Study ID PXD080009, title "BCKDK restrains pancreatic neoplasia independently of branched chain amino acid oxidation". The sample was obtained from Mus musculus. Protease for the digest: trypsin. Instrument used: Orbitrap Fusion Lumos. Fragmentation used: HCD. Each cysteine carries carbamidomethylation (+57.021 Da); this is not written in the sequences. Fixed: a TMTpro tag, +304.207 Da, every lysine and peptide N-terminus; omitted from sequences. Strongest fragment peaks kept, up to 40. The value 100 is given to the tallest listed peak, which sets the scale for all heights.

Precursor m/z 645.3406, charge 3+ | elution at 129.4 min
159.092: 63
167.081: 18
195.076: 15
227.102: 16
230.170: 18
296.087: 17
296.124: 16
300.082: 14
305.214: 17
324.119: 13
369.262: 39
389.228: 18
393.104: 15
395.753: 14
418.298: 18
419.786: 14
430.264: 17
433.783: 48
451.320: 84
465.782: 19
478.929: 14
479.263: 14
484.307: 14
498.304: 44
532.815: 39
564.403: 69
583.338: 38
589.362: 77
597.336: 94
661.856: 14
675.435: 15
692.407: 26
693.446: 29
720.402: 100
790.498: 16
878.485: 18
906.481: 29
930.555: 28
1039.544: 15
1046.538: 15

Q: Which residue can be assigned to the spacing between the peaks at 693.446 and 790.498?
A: The interval measures 97.052 and matches proline (P), residue mass 97.053.

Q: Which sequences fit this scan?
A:
* IGNMWAS[Phospho]PELK	high

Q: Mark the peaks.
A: 159.092 imm W, 227.102 int(PE), 305.214 whole tag, 395.753 y4++, 418.298 b1, 430.264 y5-H3PO4++, 451.320 y1, 465.782 y6-H3PO4++, 564.403 y2, 589.362 b3, 675.435 y3-H2O, 692.407 a4, 693.446 y3, 720.402 b4, 790.498 y4, 878.485 a5, 906.481 b5, 930.555 y6-H3PO4, 1046.538 b7-H3PO4

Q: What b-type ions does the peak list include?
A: b1, b3, b4 and b5.

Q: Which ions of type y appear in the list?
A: y1, y2, y3 and y4.

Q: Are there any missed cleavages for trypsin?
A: None.